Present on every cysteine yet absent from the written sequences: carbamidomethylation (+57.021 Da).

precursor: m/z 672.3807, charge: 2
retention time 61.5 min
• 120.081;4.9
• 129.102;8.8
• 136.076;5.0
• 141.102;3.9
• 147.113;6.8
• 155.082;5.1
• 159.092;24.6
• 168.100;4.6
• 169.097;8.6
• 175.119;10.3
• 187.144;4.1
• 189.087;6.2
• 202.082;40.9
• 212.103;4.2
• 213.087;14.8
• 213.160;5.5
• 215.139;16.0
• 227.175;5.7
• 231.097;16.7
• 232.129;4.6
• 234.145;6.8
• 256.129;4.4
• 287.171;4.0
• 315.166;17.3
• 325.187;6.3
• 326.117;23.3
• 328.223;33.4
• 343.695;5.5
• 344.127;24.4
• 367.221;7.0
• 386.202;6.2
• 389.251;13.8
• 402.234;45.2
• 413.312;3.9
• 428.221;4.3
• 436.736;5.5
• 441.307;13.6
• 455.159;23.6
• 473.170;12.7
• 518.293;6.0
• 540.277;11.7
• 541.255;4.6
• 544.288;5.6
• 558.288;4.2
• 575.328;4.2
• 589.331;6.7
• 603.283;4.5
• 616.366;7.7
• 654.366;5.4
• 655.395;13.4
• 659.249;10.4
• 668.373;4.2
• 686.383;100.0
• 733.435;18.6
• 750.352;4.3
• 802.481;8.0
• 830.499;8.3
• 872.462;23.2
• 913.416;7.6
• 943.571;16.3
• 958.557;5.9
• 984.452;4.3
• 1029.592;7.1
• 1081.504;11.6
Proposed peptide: SNIAQTITIPASK (prob. 99%)
Molecular formula: C58H102N16O20 | Error: +0.9 ppm | Matched intensity: 26% | Backbone bonds with an ion: 8 of 12 | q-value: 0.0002 | Species: Phaffia rhodozyma | Observed mass: 1342.747 Da | Residues the ladder does not order: S1-N2, T6-I7, T8-I9, P10-A11
Annotated peaks:
129.102	y(1)-H2O
147.113	y(1)
202.082	b(2)
234.145	y(2)
256.129	PAS internal
287.171	a(3)
315.166	b(3)
328.223	ITI internal
386.202	b(4)
402.234	y(4)
616.366	y(6)
830.499	y(8)
958.557	y(9)
1029.592	y(10)

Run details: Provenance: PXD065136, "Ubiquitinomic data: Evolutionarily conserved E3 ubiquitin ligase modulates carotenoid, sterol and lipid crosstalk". The origin of the sample is Phaffia rhodozyma. Recorded for this sample: strain: CBS 6938; material: cells; time: 12 h culture; extract: K-ε-GG ubiquitin remnant peptide enrichment. Enzyme used for proteolysis: trypsin. For these measurements the instrument was Q Exactive HF-X and fragmentation was done by HCD.